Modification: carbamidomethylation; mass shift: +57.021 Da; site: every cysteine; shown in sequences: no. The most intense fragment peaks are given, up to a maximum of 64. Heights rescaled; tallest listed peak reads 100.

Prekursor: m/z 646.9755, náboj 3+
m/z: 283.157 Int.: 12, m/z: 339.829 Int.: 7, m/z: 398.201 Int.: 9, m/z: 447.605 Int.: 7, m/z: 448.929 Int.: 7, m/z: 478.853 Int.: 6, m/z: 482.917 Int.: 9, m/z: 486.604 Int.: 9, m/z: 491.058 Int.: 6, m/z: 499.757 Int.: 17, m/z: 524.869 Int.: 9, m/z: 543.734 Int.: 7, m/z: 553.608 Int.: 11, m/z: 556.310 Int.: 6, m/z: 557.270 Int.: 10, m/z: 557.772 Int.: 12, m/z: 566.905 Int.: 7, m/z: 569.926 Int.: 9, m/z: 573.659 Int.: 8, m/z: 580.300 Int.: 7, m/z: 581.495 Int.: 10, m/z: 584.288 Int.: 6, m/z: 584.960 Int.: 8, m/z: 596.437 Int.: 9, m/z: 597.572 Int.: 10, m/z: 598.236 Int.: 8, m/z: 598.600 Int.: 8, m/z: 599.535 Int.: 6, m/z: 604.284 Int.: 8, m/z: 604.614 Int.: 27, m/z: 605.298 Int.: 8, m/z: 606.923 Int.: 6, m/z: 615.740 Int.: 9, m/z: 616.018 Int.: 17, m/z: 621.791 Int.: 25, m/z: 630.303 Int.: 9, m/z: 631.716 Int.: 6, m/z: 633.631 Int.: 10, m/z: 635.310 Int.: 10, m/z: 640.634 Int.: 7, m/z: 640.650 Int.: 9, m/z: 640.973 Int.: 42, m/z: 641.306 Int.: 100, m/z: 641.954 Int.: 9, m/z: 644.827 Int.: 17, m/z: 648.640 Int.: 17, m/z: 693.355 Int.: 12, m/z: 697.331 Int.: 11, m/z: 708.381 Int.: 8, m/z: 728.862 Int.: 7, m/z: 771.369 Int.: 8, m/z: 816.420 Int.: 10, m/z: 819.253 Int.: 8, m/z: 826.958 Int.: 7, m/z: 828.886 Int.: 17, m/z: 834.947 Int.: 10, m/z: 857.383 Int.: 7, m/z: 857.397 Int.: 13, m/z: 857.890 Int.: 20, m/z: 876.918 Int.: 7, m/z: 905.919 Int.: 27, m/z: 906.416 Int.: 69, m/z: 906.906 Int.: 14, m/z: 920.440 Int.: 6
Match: DRTVP[+15.9949]FCSTFAAFFTR
Conf.: very low
Neutral mass: 1937.905 Da
What each peak is: precursor-NH3^3+ 641.306; precursor-H2O^3+ 640.973; y10^2+ 604.284

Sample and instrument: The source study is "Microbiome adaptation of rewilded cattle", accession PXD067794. The biological source of the sample is Bos taurus. The study examines the gut microbiome of a herd of rewilded cattle foraging on forest plants, grasses and seaweeds, using metagenomics, metaproteomics and plant DNA sequencing. Faecal samples from one collection period were analysed by metaproteomics to see which forages are digested and how microbial functions look. Experimental condition: material: feces; setting: rewilded free-ranging herd, forest and coastal foraging; extract: microbial cell protein, in-gel tryptic digest. Protein digestion was performed with trypsin. Data were collected on timsTOF Pro.